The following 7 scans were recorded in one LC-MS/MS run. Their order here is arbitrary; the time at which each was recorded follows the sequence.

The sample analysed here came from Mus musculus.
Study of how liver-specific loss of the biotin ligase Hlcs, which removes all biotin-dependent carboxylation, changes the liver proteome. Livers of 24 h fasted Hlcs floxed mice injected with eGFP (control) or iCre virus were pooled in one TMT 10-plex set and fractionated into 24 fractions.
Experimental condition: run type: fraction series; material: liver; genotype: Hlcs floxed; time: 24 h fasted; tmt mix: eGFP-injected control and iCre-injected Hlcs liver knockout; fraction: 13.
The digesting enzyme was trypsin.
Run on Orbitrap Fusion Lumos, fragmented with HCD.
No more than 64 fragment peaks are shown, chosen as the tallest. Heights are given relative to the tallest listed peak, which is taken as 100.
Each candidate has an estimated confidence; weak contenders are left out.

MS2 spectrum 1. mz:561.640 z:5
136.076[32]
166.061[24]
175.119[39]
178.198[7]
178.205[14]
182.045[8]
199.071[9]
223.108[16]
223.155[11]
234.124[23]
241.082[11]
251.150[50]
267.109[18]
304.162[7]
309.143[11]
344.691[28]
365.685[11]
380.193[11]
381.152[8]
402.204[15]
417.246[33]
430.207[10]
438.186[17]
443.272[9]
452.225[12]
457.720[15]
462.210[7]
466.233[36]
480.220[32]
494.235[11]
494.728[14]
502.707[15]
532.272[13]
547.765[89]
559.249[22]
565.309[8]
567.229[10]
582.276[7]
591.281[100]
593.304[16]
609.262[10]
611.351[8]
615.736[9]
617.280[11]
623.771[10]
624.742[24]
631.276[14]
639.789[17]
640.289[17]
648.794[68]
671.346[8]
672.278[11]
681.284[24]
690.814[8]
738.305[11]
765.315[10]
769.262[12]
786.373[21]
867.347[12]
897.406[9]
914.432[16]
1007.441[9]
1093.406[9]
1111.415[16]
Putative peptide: IHENVHEEEEDM[Oxidation]DSYQDRDLER, secure
Fragment ions:
m/z 175.119: y1 +R
m/z 304.162: y2 +E
m/z 417.246: y3 +L
m/z 532.272: y4 +D
m/z 344.691: y5²⁺ +R
m/z 402.204: y6²⁺ +D
m/z 466.233: y7²⁺ +Q
m/z 547.765: y8²⁺ +Y
m/z 591.281: y9²⁺ +S
m/z 648.794: y10²⁺ +D
m/z 251.150: b2 +IH
m/z 380.193: b3 +E
m/z 494.235: b4 +N
m/z 593.304: b5 +V
m/z 365.685: b6²⁺ +H
m/z 430.207: b7²⁺ +E
m/z 494.728: b8²⁺ +E
m/z 559.249: b9²⁺ +E
m/z 623.771: b10²⁺ +E
m/z 681.284: b11²⁺ +D
m/z 671.346: y5-NH3
m/z 786.373: y6-NH3
m/z 914.432: y7-NH3
m/z 457.720: y7-NH3²⁺
m/z 582.276: y9-H2O²⁺
m/z 639.789: y10-H2O²⁺
m/z 672.278: b11-H2O²⁺
m/z 223.155: a2
m/z 565.309: a5
m/z 267.109: internal-HE
m/z 381.152: internal-HEN
m/z 480.220: internal-HENV
m/z 136.076: immonium Y
m/z 640.289: y10-H2O²⁺ M+1
Elution time: 26.5 minutes

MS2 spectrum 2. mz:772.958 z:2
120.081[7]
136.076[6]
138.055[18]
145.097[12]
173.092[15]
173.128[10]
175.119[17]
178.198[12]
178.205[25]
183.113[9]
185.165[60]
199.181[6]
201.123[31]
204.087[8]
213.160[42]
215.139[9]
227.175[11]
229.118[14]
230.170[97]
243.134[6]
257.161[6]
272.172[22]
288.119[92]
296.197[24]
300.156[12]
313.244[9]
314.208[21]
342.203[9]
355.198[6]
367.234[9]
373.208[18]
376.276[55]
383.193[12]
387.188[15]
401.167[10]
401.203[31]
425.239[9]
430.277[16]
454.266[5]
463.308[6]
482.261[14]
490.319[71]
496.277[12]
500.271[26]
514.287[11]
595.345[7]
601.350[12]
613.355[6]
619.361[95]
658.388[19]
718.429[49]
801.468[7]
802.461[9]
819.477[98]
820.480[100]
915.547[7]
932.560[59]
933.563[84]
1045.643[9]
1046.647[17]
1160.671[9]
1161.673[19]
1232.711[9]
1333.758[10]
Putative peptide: LVTADIITVENK[TMT6plex], secure
Fragment ions:
m/z 376.276: y1 +K[TMT6plex]
m/z 490.319: y2 +N
m/z 619.361: y3 +E
m/z 718.429: y4 +V
m/z 819.477: y5 +T
m/z 932.560: y6 +I
m/z 1045.643: y7 +I
m/z 1160.671: y8 +D
m/z 213.160: b2 +LV
m/z 314.208: b3 +T
m/z 500.271: b5 +AD
m/z 613.355: b6 +I
m/z 601.350: y3-H2O
m/z 801.468: y5-H2O
m/z 296.197: b3-H2O
m/z 367.234: b4-H2O
m/z 482.261: b5-H2O
m/z 595.345: b6-H2O
m/z 185.165: a2
m/z 145.097: internal-TA-CO
m/z 173.092: internal-TA
m/z 173.128: internal-VT-CO
m/z 183.113: internal-VT-H2O
m/z 199.181: internal-II-CO
m/z 201.123: internal-VT
m/z 215.139: internal-IT
m/z 227.175: internal-II
m/z 229.118: internal-DI
m/z 288.119: internal-TAD
m/z 300.156: internal-ADI
m/z 342.203: internal-DII
m/z 387.188: internal-VTAD
m/z 401.203: internal-TADI
m/z 230.170: intact tag
m/z 820.480: y5 M+1
Elution time: 57.3 minutes

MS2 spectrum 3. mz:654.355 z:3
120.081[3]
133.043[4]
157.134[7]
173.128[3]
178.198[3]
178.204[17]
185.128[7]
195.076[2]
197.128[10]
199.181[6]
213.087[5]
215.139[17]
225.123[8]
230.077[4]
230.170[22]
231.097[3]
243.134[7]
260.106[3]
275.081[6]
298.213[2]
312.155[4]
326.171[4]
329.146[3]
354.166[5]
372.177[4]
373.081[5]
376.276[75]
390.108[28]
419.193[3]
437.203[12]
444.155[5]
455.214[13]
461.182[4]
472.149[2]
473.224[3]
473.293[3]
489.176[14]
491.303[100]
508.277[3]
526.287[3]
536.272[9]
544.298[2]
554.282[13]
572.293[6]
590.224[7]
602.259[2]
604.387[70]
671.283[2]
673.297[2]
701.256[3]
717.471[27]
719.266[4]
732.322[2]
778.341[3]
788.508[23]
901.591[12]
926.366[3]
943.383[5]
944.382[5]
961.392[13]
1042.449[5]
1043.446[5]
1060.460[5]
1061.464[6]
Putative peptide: ELETVC[Carbamidomethyl]NDVLALLDK[TMT6plex], secure
Fragment ions:
m/z 376.276: y1 +K[TMT6plex]
m/z 491.303: y2 +D
m/z 604.387: y3 +L
m/z 717.471: y4 +L
m/z 788.508: y5 +A
m/z 901.591: y6 +L
m/z 243.134: b2 +EL
m/z 372.177: b3 +E
m/z 473.224: b4 +T
m/z 572.293: b5 +V
m/z 732.322: b6 +C[Carbamidomethyl]
m/z 961.392: b8 +ND
m/z 1060.460: b9 +V
m/z 473.293: y2-H2O
m/z 225.123: b2-H2O
m/z 354.166: b3-H2O
m/z 455.214: b4-H2O
m/z 554.282: b5-H2O
m/z 943.383: b8-H2O
m/z 1042.449: b9-H2O
m/z 215.139: a2
m/z 544.298: a5
m/z 157.134: internal-LA-CO
m/z 185.128: internal-LA
m/z 213.087: internal-ET-H2O
m/z 230.077: internal-ND
m/z 231.097: internal-ET
m/z 260.106: internal-VC[Carbamidomethyl]
m/z 275.081: internal-C[Carbamidomethyl]N
m/z 298.213: internal-LAL
m/z 329.146: internal-NDV
m/z 390.108: internal-C[Carbamidomethyl]ND
m/z 489.176: internal-VC[Carbamidomethyl]ND
m/z 133.043: immonium C(cam)
m/z 230.170: intact tag
m/z 944.382: b8-H2O M+1
m/z 1043.446: b9-H2O M+1
m/z 1061.464: b9 M+1
Elution time: 77.4 minutes

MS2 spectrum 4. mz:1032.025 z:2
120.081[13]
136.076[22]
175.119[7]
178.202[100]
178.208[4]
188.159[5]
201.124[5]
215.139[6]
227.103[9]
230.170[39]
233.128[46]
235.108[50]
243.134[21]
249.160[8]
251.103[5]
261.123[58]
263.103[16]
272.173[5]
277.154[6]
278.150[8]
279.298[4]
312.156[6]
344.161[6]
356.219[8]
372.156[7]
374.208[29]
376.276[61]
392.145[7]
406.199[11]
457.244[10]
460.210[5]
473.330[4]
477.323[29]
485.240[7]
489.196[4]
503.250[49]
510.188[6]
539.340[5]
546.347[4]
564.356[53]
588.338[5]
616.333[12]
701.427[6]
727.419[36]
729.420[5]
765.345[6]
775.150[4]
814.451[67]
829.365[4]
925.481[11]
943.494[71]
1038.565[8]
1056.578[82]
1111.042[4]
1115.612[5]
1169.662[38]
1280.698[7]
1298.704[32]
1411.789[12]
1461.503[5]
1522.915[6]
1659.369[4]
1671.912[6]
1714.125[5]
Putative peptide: DFEPYLEILESYSTK[TMT6plex], secure
Fragment ions:
m/z 376.276: y1 +K[TMT6plex]
m/z 477.323: y2 +T
m/z 564.356: y3 +S
m/z 727.419: y4 +Y
m/z 814.451: y5 +S
m/z 943.494: y6 +E
m/z 1056.578: y7 +L
m/z 1169.662: y8 +I
m/z 1298.704: y9 +E
m/z 1411.789: y10 +L
m/z 1671.912: y12 +PY
m/z 263.103: b2 +DF
m/z 392.145: b3 +E
m/z 489.196: b4 +P
m/z 765.345: b6 +YL
m/z 546.347: y3-H2O
m/z 925.481: y6-H2O
m/z 1038.565: y7-H2O
m/z 1280.698: y9-H2O
m/z 235.108: a2
m/z 215.139: internal-LE-CO
m/z 227.103: internal-EP
m/z 233.128: internal-PY-CO
m/z 243.134: internal-LE
m/z 249.160: internal-YL-CO
m/z 251.103: internal-SY
m/z 261.123: internal-PY
m/z 277.154: internal-YL
m/z 356.219: internal-LEI
m/z 374.208: internal-PYL
m/z 406.199: internal-YLE
m/z 503.250: internal-EPYL
m/z 616.333: internal-PYLEI
m/z 729.420: internal-PYLEIL
m/z 120.081: immonium F
m/z 136.076: immonium Y
m/z 230.170: intact tag
Elution time: 79.5 minutes

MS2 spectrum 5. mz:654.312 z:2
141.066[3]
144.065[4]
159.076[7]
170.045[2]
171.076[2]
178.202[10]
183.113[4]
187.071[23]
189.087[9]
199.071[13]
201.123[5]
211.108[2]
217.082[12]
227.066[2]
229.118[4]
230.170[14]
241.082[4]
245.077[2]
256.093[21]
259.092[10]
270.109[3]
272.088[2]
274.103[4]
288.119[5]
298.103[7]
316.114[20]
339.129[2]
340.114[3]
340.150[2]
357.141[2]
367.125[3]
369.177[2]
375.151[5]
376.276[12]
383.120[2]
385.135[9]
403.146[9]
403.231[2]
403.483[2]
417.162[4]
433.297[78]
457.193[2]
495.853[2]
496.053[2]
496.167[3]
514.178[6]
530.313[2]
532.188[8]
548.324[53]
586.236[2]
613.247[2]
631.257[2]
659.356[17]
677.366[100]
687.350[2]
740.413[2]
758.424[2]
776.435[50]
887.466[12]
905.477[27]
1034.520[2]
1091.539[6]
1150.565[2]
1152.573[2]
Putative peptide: DTGEEVEDGK[TMT6plex], secure
Fragment ions:
m/z 376.276: y1 +K[TMT6plex]
m/z 433.297: y2 +G
m/z 548.324: y3 +D
m/z 677.366: y4 +E
m/z 776.435: y5 +V
m/z 905.477: y6 +E
m/z 1034.520: y7 +E
m/z 1091.539: y8 +G
m/z 217.082: b2 +DT
m/z 274.103: b3 +G
m/z 403.146: b4 +E
m/z 532.188: b5 +E
m/z 631.257: b6 +V
m/z 530.313: y3-H2O
m/z 659.356: y4-H2O
m/z 758.424: y5-H2O
m/z 887.466: y6-H2O
m/z 199.071: b2-H2O
m/z 256.093: b3-H2O
m/z 385.135: b4-H2O
m/z 514.178: b5-H2O
m/z 613.247: b6-H2O
m/z 189.087: a2
m/z 375.151: a4
m/z 141.066: internal-TG-H2O
m/z 159.076: internal-TG
m/z 187.071: internal-GE
m/z 201.123: internal-EV-CO
m/z 211.108: internal-EV-H2O
m/z 227.066: internal-ED-H2O
m/z 229.118: internal-EV
m/z 241.082: internal-EE-H2O
m/z 245.077: internal-ED
m/z 259.092: internal-EE
m/z 270.109: internal-TGE-H2O
m/z 288.119: internal-TGE
m/z 298.103: internal-GEE-H2O
m/z 316.114: internal-GEE
m/z 417.162: internal-TGEE
m/z 230.170: intact tag
Elution time: 25.3 minutes

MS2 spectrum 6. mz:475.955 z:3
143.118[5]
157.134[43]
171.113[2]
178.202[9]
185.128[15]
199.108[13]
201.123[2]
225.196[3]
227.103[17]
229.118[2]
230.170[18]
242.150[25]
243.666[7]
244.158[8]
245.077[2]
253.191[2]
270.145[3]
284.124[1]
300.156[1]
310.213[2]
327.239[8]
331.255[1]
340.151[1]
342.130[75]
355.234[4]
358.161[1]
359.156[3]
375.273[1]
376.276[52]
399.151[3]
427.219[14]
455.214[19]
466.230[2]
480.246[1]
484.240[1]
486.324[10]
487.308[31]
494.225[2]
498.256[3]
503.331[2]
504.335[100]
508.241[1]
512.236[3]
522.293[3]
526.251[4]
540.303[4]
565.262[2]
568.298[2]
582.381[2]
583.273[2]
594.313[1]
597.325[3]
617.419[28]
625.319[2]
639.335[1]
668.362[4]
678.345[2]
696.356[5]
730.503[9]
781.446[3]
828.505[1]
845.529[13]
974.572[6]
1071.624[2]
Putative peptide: AIGLPEDLIQK[TMT6plex], secure
Fragment ions:
m/z 376.276: y1 +K[TMT6plex]
m/z 504.335: y2 +Q
m/z 617.419: y3 +I
m/z 730.503: y4 +L
m/z 845.529: y5 +D
m/z 974.572: y6 +E
m/z 1071.624: y7 +P
m/z 185.128: b2 +AI
m/z 242.150: b3 +G
m/z 355.234: b4 +L
m/z 696.356: b7 +PED
m/z 486.324: y2-H2O
m/z 487.308: y2-NH3
m/z 244.158: y2-NH3²⁺
m/z 828.505: y5-NH3
m/z 678.345: b7-H2O
m/z 157.134: a2
m/z 327.239: a4
m/z 668.362: a7
m/z 143.118: internal-IG-CO
m/z 171.113: internal-IG
m/z 199.108: internal-PE-CO
m/z 201.123: internal-DL-CO
m/z 227.103: internal-PE
m/z 229.118: internal-DL
m/z 245.077: internal-ED
m/z 340.151: internal-EDL-H2O
m/z 342.130: internal-PED
m/z 358.161: internal-EDL
m/z 455.214: internal-LPED
m/z 568.298: internal-PEDLI
m/z 230.170: intact tag
Elution time: 62.4 minutes

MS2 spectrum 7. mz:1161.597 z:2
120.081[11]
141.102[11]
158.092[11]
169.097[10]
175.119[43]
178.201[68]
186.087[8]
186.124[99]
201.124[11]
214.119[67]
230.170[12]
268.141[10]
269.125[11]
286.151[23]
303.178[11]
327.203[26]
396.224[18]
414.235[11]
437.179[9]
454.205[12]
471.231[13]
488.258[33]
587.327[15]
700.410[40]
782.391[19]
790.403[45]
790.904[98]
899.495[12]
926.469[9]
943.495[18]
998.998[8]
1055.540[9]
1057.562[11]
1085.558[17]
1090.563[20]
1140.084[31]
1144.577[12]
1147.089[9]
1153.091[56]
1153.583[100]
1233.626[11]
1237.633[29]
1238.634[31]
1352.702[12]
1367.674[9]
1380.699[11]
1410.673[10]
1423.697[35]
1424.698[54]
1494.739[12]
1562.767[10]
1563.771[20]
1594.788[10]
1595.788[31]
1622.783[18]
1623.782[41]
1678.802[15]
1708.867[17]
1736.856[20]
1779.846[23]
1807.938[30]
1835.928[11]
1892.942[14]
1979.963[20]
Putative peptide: NVLSLTDRGEFFNELVGQQR, secure
Fragment ions:
m/z 175.119: y1 +R
m/z 303.178: y2 +Q
m/z 488.258: y4 +GQ
m/z 587.327: y5 +V
m/z 700.410: y6 +L
m/z 943.495: y8 +NE
m/z 1090.563: y9 +F
m/z 1237.633: y10 +F
m/z 1423.697: y12 +GE
m/z 790.403: y13²⁺ +R
m/z 214.119: b2 +NV
m/z 327.203: b3 +L
m/z 414.235: b4 +S
m/z 899.495: b8
m/z 1085.558: b10 +GE
m/z 1622.783: b14
m/z 158.092: y1-NH3
m/z 286.151: y2-NH3
m/z 471.231: y4-NH3
m/z 926.469: y8-NH3
m/z 1562.767: y13-NH3
m/z 396.224: b4-H2O
m/z 186.124: a2
m/z 1057.562: a10
m/z 1594.788: a14
m/z 1153.091: precursor-NH3²⁺
m/z 186.087: internal-GQ
m/z 201.124: internal-LS
m/z 120.081: immonium F
m/z 1153.583: precursor-NH3²⁺ M+1
m/z 1238.634: y10 M+1
m/z 1424.698: y12 M+1
Elution time: 66.8 minutes